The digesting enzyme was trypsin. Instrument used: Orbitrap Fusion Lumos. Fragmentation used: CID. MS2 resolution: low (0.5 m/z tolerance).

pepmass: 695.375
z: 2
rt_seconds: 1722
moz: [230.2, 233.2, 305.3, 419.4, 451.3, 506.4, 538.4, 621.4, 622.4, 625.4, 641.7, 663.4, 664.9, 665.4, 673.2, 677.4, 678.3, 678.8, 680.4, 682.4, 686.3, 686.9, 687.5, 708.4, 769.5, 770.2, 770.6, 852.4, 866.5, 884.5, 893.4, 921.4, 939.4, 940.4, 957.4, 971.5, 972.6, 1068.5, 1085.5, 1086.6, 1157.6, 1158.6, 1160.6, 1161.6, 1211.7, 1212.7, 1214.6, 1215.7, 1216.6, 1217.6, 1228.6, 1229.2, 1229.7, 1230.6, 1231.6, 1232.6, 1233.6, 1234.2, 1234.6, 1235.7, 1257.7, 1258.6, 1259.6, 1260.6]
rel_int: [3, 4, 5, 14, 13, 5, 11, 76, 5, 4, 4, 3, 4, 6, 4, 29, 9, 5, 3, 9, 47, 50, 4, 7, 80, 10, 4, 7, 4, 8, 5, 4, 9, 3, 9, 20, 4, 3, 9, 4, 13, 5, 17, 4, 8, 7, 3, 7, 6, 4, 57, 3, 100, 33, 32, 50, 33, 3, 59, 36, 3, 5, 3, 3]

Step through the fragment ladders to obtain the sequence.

Since the precursor at m/z 695.375 has charge 2+, its neutral mass is 1388.735 Da.

y ions in order from the C-terminus, measured from water plus a proton (19.018):
y1 451.3: +432.3 = K(+304.21)
y2 538.4: +87.1 = S
y3 625.4: +87.0 = S
y4 682.4: +57.0 = G
y5 769.5: +87.1 = S
y6 884.5: +115.0 = D
y7 971.5: +87.0 = S
Mass difference, last y ion to MH+: 418.2 = N with the terminal +304.21

b ions read from the N-terminal end; the starting point is a proton (1.007):
b1 419.4: +418.4 = N with the terminal +304.21
b2 506.4: +87.0 = S
b3 621.4: +115.0 = D
b4 708.4: +87.0 = S
b6 852.4: +144.0 = a gap that may be G + S (this step gives no order)
b7 939.4: +87.0 = S
Mass difference, last b ion to MH+ minus H2O: 432.3 = K(+304.21)

The sequence assigned to this spectrum is (tmtpro)-NSDSGSSK(tmtpro), and its computed mass is 1388.739 Da.

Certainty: 0.99
Identified fragments:
451.3	y1
538.4	y2
625.4	y3
682.4	y4
769.5	y5
884.5	y6
971.5	y7
419.4	b1
506.4	b2
621.4	b3
708.4	b4
852.4	b6
939.4	b7
665.4	y4-NH3
866.5	y6-H2O
921.4	b7-H2O
680.4	a4
686.3	prec-H2O++
622.4	b3 13C
940.4	b7 13C
972.6	y7 13C